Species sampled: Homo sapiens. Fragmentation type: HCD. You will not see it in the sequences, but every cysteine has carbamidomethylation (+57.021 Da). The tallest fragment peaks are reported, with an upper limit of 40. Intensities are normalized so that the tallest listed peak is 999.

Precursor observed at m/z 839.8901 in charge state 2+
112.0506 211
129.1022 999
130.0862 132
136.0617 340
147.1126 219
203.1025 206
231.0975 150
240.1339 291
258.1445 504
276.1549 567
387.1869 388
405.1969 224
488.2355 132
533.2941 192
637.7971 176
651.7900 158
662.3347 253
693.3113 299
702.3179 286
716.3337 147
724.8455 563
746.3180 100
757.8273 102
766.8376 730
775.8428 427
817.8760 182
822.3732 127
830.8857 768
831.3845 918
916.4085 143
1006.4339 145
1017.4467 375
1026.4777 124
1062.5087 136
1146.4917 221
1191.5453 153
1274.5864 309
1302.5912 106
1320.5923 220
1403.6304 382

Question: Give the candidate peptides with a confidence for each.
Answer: TEKEEERDEKEEK
Confidence: 0.99
Lower-ranked matches: none found

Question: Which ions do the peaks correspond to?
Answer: y1-H2O = 129.1022 | prec-NH3^2 = 831.3845 | prec-H2O^2 = 830.8857 | b12^2 = 766.8376 | y2 = 276.1549 | y11^2 = 724.8455 | y2-H2O = 258.1445 | y3-H2O = 387.1869 | b11 = 1403.6304 | b8 = 1017.4467 | b10 = 1274.5864 | b11-H2O^2 = 693.3113 | b11^2 = 702.3179 | y5 = 662.3347 | y3 = 405.1969 | b9 = 1146.4917 | y10 = 1320.5923 | y1 = 147.1126 | a2 = 203.1025 | y4 = 533.2941 | b10^2 = 637.7971 | y10-H2O^2 = 651.7900 | y9 = 1191.5453 | b2 = 231.0975 | y11-NH3^2 = 716.3337 | y8 = 1062.5087 | y1-NH3 = 130.0862 | b4 = 488.2355 | y10-H2O = 1302.5912 | b12-H2O^2 = 757.8273 | b6 = 746.3180